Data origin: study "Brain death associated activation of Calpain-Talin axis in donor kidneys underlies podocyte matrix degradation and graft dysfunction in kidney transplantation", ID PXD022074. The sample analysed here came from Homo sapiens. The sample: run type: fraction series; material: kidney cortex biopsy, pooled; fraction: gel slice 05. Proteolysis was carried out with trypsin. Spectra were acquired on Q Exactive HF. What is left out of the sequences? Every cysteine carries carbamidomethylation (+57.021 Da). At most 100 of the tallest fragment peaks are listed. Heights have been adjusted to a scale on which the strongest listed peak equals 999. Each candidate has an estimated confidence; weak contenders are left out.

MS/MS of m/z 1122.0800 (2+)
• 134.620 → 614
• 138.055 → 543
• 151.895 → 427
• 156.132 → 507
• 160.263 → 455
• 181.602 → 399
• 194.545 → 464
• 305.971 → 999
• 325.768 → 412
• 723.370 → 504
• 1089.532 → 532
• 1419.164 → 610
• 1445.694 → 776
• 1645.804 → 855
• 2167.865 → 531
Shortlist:
1) ALGGDLASINNKEEQQTIWR [0.60]
Measured neutral mass: 2242.145 Da
Marked peaks: y(8) at 1089.532, y(11) at 1445.694, y(11)^2 at 723.370, y(13) at 1645.804